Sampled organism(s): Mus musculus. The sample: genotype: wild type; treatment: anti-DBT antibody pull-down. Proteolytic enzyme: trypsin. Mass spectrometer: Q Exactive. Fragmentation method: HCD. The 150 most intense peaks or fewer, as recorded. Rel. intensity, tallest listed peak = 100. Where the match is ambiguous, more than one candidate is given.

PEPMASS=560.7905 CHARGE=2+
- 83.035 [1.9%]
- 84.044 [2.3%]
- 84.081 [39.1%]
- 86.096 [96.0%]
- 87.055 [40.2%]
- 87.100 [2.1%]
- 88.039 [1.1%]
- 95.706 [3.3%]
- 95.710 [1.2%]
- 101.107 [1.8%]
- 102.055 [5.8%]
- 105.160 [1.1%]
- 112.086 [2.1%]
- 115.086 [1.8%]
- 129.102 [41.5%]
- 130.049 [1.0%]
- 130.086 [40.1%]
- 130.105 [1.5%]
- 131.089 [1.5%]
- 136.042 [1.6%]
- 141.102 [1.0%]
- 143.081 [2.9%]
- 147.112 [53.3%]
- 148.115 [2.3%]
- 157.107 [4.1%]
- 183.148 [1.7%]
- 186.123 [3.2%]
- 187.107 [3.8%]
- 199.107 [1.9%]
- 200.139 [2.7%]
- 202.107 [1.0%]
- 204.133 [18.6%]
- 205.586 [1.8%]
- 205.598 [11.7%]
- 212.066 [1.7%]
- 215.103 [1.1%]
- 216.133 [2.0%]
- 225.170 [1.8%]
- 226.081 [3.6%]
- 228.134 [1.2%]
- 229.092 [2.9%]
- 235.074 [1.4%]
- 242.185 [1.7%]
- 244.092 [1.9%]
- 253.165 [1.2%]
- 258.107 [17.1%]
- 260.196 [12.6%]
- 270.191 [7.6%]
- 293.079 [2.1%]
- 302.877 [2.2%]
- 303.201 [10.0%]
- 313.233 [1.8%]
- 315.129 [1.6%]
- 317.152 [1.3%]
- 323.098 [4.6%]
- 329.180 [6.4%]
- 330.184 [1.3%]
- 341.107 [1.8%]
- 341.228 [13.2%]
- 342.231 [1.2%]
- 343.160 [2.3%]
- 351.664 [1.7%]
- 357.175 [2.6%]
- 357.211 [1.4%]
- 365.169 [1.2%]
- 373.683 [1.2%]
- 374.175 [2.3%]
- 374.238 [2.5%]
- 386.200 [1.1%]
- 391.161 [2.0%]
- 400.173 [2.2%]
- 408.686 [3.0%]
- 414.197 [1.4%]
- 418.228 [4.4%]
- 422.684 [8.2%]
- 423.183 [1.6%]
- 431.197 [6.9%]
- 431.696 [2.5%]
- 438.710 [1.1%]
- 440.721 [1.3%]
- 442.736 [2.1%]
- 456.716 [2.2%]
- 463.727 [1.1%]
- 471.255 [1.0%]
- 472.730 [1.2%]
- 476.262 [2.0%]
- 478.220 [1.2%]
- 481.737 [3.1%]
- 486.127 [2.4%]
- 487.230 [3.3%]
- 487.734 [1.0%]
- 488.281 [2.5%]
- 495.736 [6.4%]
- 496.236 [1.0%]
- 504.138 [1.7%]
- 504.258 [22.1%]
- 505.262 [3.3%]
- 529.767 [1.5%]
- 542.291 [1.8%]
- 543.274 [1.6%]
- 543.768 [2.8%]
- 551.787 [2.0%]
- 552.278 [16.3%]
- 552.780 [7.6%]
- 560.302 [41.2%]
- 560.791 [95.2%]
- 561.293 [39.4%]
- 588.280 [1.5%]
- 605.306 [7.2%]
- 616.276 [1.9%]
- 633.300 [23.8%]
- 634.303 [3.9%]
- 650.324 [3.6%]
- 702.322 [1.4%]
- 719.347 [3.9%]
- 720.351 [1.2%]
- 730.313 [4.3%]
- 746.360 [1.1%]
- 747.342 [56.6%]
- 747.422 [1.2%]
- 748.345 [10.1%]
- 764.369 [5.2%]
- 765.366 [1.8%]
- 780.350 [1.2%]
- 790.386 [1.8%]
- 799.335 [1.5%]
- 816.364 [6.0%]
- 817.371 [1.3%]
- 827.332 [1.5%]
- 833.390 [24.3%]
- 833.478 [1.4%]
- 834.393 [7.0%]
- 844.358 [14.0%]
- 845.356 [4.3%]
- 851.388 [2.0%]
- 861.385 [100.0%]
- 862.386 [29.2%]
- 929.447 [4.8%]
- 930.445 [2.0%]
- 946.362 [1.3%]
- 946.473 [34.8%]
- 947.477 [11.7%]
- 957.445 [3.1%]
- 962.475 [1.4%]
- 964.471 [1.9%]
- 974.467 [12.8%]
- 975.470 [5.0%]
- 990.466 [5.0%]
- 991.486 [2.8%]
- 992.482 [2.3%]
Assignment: RLAM(+31.99)ENNIK
Chance of being right: 0.90
Other candidates: none
Modifications: dioxidation on M4
Calculated monoisotopic mass: 1119.5706 Da
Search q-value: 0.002
Source protein: Lipoamide acyltransferase component of branched-chain alpha-keto acid dehydrogenase complex, mitochondrial (Dbt, P53395)
Observed mass: 1119.566 Da
Order not fixed by the main ion series: none
Identified fragments:
- y1, 147.112
- y2, 260.196
- y3, 374.238
- y4, 488.281
- y6, 780.350
- y7, 851.388
- y8, 964.471
- b2, 270.191
- b3, 341.228
- b4, 504.258
- b5, 633.300
- b5^2+, 317.152
- b6, 747.342
- b6^2+, 374.175
- b7, 861.385
- b7^2+, 431.197
- b8, 974.467
- y1-H2O, 129.102
- y1-NH3, 130.086
- y2-H2O, 242.185
- y3-NH3, 357.211
- y4-NH3, 471.255
- b2-NH3, 253.165
- b4-NH3, 487.230
- b5-NH3, 616.276
- b6-NH3, 730.313
- b6-H2O^2+, 365.169
- b7-NH3, 844.358
- b7-NH3^2+, 422.684
- b8-NH3, 957.445
- a3, 313.233
- a4, 476.262
- a5, 605.306
- a6, 719.347
- a7, 833.390
- a8, 946.473
- p-H2O^2+, 551.787
- p-NH3^2+, 552.278
- p^2+, 560.791
- int(NI-CO), 200.139
- int(EN-H2O), 226.081
- int(NI), 228.134
- int(NN), 229.092
- int(AM(+31.99)), 235.074
- int(EN), 244.092
- int(M(+31.99)E), 293.079
- imm E-H2O, 84.044
- imm K-NH3, 84.081
- imm L/I, 86.096
- imm N, 87.055
- imm K, 101.107
- imm E, 102.055
- imm R-NH3, 112.086
- imm L/I isotope, 87.100
- y1-H2O isotope, 130.105
- y1-NH3 isotope, 131.089
- y1 isotope, 148.115
- b3 isotope, 342.231
- b7-NH3^2+ isotope, 423.183
- b7^2+ isotope, 431.696
- b4 isotope, 505.262
- p-NH3^2+ isotope, 552.780
- p^2+ isotope, 561.293
- b5 isotope, 634.303
- a6 isotope, 720.351
- b6 isotope, 748.345
- a7 isotope, 834.393
- b7-NH3 isotope, 845.356
- b7 isotope, 862.386
- a8 isotope, 947.477
- b8 isotope, 975.470